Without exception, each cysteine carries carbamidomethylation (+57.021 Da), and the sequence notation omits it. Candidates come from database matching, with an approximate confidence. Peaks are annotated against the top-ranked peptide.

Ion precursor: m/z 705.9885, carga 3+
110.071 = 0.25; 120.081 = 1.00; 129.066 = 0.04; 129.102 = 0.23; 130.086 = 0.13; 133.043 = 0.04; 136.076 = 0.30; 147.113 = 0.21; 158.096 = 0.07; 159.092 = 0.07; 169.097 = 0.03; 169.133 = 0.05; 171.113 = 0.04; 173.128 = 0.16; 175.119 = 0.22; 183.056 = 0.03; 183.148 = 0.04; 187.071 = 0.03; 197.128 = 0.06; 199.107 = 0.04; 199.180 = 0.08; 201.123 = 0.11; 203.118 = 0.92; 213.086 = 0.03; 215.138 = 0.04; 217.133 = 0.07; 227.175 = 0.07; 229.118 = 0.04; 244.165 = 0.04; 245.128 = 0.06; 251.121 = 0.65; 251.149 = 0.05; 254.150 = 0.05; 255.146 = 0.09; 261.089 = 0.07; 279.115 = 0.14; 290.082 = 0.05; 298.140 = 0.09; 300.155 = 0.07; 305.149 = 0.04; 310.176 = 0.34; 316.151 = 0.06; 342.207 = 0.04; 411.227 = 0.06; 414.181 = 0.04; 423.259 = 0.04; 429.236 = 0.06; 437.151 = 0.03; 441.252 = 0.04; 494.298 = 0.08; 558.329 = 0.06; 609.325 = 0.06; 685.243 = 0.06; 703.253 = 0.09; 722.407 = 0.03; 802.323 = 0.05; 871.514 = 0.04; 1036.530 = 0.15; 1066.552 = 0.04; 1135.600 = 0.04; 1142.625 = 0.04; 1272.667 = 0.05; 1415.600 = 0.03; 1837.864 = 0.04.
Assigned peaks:
147.113  y1 +K
310.176  y2 +Y
423.259  y3 +I
494.298  y4 +A
609.325  y5 +D
722.407  y6 +I
1036.530  y9 +ANE
1135.600  y10 +V
1272.667  y11 +H
279.115  b2 +FM
129.102  y1-18
130.086  y1-17
251.121  a2
171.113  internal VA
187.071  internal DA
201.123  internal ID-28
229.118  internal ID
261.089  internal ME
290.082  internal EC
300.155  internal IDA
414.181  internal FEH
437.151  internal ECF
110.071  imm. H
120.081  imm. F
133.043  imm. C(cam)
136.076  imm. Y
Leading candidate: FMECFEHVANEIDAIYK
Confidence: high
Monoisotopic mass: 2114.9441 Da | Precursor error: -0.2 ppm | Intensity explained: 58% | Bond coverage: 10 of 16 | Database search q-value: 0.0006 | Protein match: Structural maintenance of chromosomes protein (LOC118268960, A0A2H1WK95) | Protein positions: 1067-1083 | Organism: Spodoptera frugiperda | Measured neutral mass: 2114.944 Da | Residues the ladder does not order: F1-M2, E3-E6, A9-E11

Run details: The study's record names Spodoptera frugiperda and Trichoplusia ni. Experimental condition: strain: Sf21; material: cells; extract: tryptic peptides, high pH reversed-phase prefractionated; method: MaxQuant Andromeda peak list, HCD FTMS. Proteins were subjected to digestion with trypsin. Processing: isotope clusters collapsed and converted to charge 1; other peaks left as measured.